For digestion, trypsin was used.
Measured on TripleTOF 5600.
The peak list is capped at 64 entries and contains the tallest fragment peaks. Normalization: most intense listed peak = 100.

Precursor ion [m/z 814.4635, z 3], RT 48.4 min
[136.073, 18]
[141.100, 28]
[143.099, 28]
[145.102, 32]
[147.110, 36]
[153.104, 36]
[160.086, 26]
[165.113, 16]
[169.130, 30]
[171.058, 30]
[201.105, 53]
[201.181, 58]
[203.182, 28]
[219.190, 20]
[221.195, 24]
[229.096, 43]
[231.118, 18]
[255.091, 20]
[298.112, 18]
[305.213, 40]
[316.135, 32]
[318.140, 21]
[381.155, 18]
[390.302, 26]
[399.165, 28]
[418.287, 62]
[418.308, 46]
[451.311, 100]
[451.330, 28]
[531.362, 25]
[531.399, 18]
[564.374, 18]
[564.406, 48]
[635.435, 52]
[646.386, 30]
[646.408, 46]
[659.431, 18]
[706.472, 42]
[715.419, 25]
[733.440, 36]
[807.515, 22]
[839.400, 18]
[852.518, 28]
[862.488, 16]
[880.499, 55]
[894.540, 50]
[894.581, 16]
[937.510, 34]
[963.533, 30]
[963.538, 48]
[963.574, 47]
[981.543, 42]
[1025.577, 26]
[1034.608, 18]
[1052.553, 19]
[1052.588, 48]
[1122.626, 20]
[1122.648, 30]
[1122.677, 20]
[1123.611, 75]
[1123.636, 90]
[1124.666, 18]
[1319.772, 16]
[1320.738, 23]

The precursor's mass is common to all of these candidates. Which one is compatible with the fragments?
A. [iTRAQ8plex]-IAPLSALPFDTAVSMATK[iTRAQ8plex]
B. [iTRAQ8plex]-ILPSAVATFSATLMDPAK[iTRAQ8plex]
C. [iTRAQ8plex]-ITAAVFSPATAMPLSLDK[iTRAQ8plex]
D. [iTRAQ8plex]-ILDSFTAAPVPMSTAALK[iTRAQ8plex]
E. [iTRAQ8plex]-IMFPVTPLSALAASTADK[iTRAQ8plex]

(D)

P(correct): 99%
Interpreted peaks: 451.311 y1; 564.406 y2; 635.435 y3; 706.472 y4; 807.515 y5; 894.540 y6; 1025.577 y7; 1122.648 y8; 418.287 b1; 646.408 b3; 733.440 b4; 880.499 b5; 981.543 b6; 1052.588 b7; 1123.636 b8; 1319.772 b10; 715.419 b4-H2O; 862.488 b5-H2O; 963.538 b6-H2O; 390.302 a1; 305.213 whole tag